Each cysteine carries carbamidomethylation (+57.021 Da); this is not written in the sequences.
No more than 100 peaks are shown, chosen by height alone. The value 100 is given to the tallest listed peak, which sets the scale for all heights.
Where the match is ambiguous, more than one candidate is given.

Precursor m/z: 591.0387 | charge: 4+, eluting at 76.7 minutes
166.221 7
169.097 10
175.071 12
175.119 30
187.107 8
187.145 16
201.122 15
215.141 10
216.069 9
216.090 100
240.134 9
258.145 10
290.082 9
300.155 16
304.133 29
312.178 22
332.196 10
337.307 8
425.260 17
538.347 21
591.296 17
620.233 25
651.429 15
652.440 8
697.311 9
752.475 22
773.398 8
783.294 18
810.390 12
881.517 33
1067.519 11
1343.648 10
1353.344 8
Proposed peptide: DSKCEYPAACNALETLLIHR
Match confidence: 90%
Not ruled out: -
Calculated mass: 2360.1253 Da
Explained intensity: 40%
Backbone bonds with an ion: 9 of 19
Source protein: Delta-1-pyrroline-5-carboxylate synthase (ALDH18A1, Q2KJH7)
Location: 603-622
Taxon: Bos taurus
Observed mass: 2360.126 Da
Residues whose order the peaks leave open: D1-E5, P7-L13
Annotated peaks:
- a2, 175.071
- y1, 175.119
- PAA internal, 240.134
- y2, 312.178
- y3, 425.260
- y4, 538.347
- b5, 620.233
- y5, 651.429
- y6, 752.475
- b6, 783.294
- y7, 881.517

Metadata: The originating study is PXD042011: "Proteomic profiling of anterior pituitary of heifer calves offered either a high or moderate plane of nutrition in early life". The sample material stems from Bos taurus. Experimental condition: material: anterior pituitary; time: 21 weeks of age. For digestion, trypsin was used. Mass spectrometer: Q Exactive HF. Fragmentation method: HCD.